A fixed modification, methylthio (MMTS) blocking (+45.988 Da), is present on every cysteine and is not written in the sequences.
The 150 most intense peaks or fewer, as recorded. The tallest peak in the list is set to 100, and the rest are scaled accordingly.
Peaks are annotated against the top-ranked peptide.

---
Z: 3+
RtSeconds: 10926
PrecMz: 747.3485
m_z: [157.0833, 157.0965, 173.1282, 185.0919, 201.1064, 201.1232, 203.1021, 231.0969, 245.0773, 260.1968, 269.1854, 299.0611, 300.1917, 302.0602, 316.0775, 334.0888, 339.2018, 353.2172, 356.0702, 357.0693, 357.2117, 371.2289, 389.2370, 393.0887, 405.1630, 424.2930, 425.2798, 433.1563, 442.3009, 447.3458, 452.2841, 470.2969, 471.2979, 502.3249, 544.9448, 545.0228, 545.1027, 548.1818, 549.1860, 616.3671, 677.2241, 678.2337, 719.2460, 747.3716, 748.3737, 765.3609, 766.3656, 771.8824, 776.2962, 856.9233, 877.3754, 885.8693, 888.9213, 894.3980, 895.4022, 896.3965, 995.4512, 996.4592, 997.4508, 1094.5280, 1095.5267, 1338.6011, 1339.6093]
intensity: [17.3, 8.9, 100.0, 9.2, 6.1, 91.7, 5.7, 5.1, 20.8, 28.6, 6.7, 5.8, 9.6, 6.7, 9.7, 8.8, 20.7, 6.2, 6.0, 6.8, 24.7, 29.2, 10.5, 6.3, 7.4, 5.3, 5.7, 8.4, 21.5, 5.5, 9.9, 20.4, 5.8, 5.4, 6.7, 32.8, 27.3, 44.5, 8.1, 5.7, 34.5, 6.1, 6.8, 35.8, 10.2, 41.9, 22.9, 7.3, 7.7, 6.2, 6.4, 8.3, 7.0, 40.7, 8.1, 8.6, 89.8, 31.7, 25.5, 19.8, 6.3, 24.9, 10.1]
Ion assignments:
internal-VG: 157.0965
a2: 173.1282
internal-PS: 185.0919
b2: 201.1232
internal-TE-CO: 203.1021
internal-TE: 231.0969
internal-DE: 245.0773
y2: 260.1968
b3: 300.1917
internal-PSC-H2O: 316.0775
internal-PSC: 334.0888
b4-H2O: 339.2018
b4: 357.2117
y3-H2O: 371.2289
y3: 389.2370
internal-ECN: 393.0887
internal-PSCV: 433.1563
a5: 442.3009
b5-H2O: 452.2841
b5: 470.2969
b5 isotope: 471.2979
y4: 502.3249
internal-PSCVD: 548.1818
internal-PSCVD isotope: 549.1860
y5: 616.3671
internal-PSCVDE: 677.2241
internal-PSCVDE isotope: 678.2337
y6: 765.3609
y6 isotope: 766.3656
y7-NH3: 877.3754
y15^2: 885.8693
y7: 894.3980
y7 isotope: 895.4022
y8: 995.4512
y8 isotope: 996.4592
y9: 1094.5280
y9 isotope: 1095.5267
y11: 1338.6011
y11 isotope: 1339.6093
Best hit: SLVGLPSCVDEVTECNLELK, 99%
Modified residues: only the fixed ones
Calculated mass: 2239.0244 Da
Matched intensity: 76%
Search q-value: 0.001
Organism: Homo sapiens
Measured neutral mass: 2239.024 Da
Peptide ends: one end was not made by the enzyme
Residues the ladder does not order: S1-L2, P6-V9, D10-E11, L19-K20

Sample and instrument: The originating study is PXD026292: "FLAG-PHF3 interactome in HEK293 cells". The sample analysed here came from Homo sapiens. Sample details: strain: HEK293T; material: cells (anti-FLAG immunoprecipitate); time: 48 h after transfection. The proteins had been digested by trypsin. These are HCD spectra acquired on Q Exactive.